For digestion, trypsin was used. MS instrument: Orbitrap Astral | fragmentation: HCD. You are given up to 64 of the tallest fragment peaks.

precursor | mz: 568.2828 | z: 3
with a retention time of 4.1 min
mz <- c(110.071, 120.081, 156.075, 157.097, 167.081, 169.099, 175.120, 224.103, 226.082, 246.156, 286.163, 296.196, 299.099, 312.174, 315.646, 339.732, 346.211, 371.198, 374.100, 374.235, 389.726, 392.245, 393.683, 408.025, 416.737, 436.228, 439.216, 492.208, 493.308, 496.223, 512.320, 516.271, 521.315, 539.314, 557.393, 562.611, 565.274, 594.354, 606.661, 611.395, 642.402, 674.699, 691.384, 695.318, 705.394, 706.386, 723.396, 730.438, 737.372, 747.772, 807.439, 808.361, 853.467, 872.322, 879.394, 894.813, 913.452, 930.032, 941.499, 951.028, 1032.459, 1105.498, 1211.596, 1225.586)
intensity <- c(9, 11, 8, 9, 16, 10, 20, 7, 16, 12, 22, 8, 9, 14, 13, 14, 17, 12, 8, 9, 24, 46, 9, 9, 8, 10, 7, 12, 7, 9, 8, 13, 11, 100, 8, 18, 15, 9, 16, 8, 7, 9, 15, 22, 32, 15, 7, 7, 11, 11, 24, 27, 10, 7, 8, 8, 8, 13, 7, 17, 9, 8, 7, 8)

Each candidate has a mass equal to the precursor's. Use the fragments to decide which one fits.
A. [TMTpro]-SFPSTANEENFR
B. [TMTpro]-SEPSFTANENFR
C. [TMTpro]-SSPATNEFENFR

Option: A; peptide: [TMTpro]-SFPSTANEENFR. The counts of b and y ions that match are 8 for A, 4 for B and 4 for C.

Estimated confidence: 99%
Marked peaks:
* 539.314 = b2+
* 392.245 = b1+
* 705.394 = b4-H2O+
* 808.361 = y6+
* 175.120 = y1+
* 562.611 = precursor-NH3+++
* 565.274 = y4+
* 120.081 = immonium F
* 436.228 = y3+
* 879.394 = y7+
* 723.396 = b4+